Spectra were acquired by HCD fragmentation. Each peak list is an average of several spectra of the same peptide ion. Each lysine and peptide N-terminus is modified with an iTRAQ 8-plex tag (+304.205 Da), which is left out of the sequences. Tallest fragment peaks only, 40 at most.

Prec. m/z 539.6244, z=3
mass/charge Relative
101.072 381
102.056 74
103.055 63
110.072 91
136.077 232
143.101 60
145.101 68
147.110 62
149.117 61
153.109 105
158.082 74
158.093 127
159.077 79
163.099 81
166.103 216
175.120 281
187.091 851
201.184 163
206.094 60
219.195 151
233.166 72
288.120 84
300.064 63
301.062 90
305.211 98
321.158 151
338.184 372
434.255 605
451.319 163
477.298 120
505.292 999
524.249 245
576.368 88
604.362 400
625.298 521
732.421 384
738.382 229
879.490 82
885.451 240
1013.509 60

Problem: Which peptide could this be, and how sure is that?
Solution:
  EAVQFLTGEYR, very strong

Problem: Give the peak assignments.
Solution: immonium Q = 101.07; immonium E = 102.06; immonium Y = 136.08; y1-NH3 = 158.09; int. TG = 159.08; y1 = 175.12; int. TGE = 288.12; intact tag = 305.21; y2-NH3 = 321.16; y2 = 338.18; b1 = 434.26; a2 = 477.30; b2 = 505.29; y4 = 524.25; a3 = 576.37; b3 = 604.36; y5 = 625.30; b4 = 732.42; y6 = 738.38; b5 = 879.49; y7 = 885.45; y8 = 1013.51

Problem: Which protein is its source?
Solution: Thymidine phosphorylase (deoA, P07650), residues 258 to 268.

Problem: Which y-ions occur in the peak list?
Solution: y1, y2, y4, y5, y6, y7 and y8.

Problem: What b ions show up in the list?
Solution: b1, b2, b3, b4 and b5.

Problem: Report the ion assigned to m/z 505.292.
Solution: That's b2 at m/z 505.292, in other words the first 2 residues (EA), charge 1+.